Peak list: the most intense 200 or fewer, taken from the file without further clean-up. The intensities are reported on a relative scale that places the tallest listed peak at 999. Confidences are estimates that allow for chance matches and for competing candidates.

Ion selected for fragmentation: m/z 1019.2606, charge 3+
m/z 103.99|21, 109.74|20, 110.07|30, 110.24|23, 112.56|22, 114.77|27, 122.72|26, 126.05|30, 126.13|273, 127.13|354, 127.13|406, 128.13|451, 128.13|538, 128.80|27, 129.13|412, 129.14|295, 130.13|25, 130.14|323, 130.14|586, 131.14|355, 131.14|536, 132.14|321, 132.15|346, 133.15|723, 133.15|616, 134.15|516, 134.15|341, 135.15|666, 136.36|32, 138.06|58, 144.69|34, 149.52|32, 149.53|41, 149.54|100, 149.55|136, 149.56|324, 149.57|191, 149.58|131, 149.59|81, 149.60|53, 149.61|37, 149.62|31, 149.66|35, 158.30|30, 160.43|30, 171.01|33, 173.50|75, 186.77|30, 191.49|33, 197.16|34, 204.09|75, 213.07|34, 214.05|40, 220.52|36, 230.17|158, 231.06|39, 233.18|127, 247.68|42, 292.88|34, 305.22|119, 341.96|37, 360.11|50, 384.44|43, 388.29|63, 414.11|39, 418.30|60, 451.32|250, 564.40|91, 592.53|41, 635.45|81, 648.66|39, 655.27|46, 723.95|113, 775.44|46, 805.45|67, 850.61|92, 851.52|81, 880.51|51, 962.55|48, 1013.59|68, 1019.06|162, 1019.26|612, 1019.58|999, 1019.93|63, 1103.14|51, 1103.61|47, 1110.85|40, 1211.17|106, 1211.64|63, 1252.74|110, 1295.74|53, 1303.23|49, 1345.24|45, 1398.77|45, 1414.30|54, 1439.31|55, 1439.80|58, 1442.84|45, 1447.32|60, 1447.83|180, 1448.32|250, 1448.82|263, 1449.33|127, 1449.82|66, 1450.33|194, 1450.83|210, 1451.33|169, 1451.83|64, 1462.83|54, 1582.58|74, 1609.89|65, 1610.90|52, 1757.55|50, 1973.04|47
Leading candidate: (tmtpro)-LK(tmtpro)GTEDELDK(tmtpro)YSEALK(tmtpro)
Certainty: 99%
Modified residues: a TMTpro tag on the N-terminus, a TMTpro tag on K2, a TMTpro tag on K10 and a TMTpro tag on K16
Molecular formula: C112[13C]28H231N23[15N]8O42
Precursor mass error: +0.2 ppm
Intensity explained: 61%
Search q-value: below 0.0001
Labelled peaks: 451.32 [y1], 564.40 [y2], 635.45 [y3], 851.52 [y5], 723.95 [y7²⁺], 1103.61 [y14²⁺], 418.30 [b1], 850.61 [b2], 1252.74 [b6], 1609.89 [b9], 805.45 [b9²⁺], 1103.14 [b11²⁺], 1211.17 [b13²⁺], 1303.23 [b15²⁺], 1013.59 [precursor-NH3³⁺], 1019.26 [precursor³⁺], 305.22 [cleaved tag], 126.13 [reporter ion], 127.13 [reporter ion], 127.13 [reporter ion], 128.13 [reporter ion], 128.13 [reporter ion], 129.13 [reporter ion], 129.14 [reporter ion], 130.13 [reporter ion], 130.14 [reporter ion], 130.14 [reporter ion], 131.14 [reporter ion], 131.14 [reporter ion], 132.14 [reporter ion], 132.15 [reporter ion], 133.15 [reporter ion], 133.15 [reporter ion], 134.15 [reporter ion], 134.15 [reporter ion], 135.15 [reporter ion], 1610.90 [b9+i]

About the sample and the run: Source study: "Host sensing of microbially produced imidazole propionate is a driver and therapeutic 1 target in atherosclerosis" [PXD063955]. The sample under study is from Mus musculus. Proteins were proteolysed with trypsin. Fragmentation: HCD; instrument: Orbitrap Fusion.